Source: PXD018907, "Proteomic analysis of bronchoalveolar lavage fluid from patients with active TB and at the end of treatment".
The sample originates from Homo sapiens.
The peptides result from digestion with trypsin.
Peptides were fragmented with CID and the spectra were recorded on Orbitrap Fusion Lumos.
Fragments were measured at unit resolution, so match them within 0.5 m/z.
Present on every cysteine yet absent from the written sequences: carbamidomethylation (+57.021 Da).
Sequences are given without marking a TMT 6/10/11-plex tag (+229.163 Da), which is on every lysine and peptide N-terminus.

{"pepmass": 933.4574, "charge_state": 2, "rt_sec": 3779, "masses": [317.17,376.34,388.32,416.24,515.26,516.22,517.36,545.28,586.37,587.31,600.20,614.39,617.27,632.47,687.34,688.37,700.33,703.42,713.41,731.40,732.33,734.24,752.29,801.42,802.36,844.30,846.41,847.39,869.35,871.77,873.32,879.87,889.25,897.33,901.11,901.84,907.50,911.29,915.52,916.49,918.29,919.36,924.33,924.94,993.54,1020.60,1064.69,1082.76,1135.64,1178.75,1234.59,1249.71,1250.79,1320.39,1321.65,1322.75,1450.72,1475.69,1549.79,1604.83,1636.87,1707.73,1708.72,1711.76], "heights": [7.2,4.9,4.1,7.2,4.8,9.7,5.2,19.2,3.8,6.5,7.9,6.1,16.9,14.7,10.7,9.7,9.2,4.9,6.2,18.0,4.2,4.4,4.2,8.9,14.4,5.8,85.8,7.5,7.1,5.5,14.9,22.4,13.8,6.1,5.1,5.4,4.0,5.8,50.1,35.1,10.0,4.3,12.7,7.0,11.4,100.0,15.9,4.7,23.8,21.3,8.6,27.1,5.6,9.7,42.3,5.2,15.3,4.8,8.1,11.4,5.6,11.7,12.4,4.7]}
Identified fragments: b1 (317.17) | a2 (388.32) | b2 (416.24) | b3 (545.28) | y5-NH3 (600.20) | b4-H2O (614.39) | y5 (617.27) | b4 (632.47) | a5 (703.42) | b5-H2O (713.41) | b5 (731.40) | b5 13C (732.33) | y7 (802.36) | b6 (846.41) | b6 13C (847.39) | y8 (873.32) | precursor-H2O 2+ (924.33) | b7 (993.54) | y9 (1020.60) | b8 (1064.69) | y10 (1135.64) | b9 (1178.75) | y11 (1234.59) | b10 (1249.71) | b10 13C (1250.79) | y12 (1321.65) | y12 13C (1322.75) | y13 (1450.72) | b12 (1475.69) | y14 (1549.79) | b13 (1604.83)
Possible sequences:
1. SVESVDFANAPEESR | 0.99
Modifications: only the fixed ones | Elemental formula: C76[13C]4H125N20[15N]O30 | Theoretical neutral mass: 1864.9006 Da | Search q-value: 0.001 | Species: Homo sapiens | Order not fixed by the main ion series: P11-E12, S14-R15